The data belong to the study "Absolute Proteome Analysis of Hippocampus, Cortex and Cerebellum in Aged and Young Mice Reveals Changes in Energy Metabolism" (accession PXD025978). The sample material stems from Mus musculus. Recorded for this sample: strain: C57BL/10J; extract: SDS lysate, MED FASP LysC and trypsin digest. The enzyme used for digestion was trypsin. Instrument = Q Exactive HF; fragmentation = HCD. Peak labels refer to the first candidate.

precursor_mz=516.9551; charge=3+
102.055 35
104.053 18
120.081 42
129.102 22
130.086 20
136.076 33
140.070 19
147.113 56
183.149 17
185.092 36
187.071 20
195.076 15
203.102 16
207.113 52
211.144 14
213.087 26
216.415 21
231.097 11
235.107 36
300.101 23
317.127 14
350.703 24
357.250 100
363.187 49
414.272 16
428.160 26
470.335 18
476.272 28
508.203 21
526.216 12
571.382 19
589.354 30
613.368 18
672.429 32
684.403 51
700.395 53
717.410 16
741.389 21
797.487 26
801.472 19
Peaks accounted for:
147.11	y1
741.39	b7
129.10	y1-H2O
130.09	y1-NH3
102.06	E immonium
Peptide call: GRIELGDVTPHNIK - 0.60; or anything else - 0.40
Another precursor seems to contribute: ETETTLPIK/2 at m/z 516.29, with b2 231.10, y3 357.25, y4 470.34, y5 571.38, y6 672.43, y7 801.47